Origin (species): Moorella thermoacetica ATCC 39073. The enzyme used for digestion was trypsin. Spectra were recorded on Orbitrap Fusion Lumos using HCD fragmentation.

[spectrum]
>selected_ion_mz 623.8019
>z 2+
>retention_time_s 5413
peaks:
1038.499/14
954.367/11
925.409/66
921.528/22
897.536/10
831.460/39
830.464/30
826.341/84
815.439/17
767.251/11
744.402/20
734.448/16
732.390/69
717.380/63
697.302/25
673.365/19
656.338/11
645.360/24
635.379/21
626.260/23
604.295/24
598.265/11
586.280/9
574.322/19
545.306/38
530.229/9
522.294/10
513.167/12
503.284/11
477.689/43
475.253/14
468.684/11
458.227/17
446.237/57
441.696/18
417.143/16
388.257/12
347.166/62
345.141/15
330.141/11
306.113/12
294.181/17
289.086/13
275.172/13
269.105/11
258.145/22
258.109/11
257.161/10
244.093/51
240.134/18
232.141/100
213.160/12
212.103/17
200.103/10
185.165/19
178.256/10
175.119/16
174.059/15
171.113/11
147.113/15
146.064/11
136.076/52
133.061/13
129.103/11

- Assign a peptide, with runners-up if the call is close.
  (+42.01)-MDQILEQEAK
ID confidence: confident, 99%
Not ruled out: -

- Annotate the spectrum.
  m/z 129.103: y1-H2O
m/z 146.064: a1
m/z 147.113: y1
m/z 174.059: b1
m/z 289.086: b2
m/z 417.143: b3
m/z 458.227: y4-NH3
m/z 475.253: y4
m/z 530.229: b4
m/z 586.280: y5-H2O
m/z 604.295: y5
m/z 717.380: y6
m/z 830.464: y7
Probable co-eluting peptide: MHEDIAEVLVSAADIQK [z=3] - b2 269.105, y2 275.172, y3 388.257, y4 503.284, y5 574.322, b5 626.260, y6 645.360, b6 697.302, y7 732.390, b7 826.341, y8 831.460, b8 925.409, b9 1038.499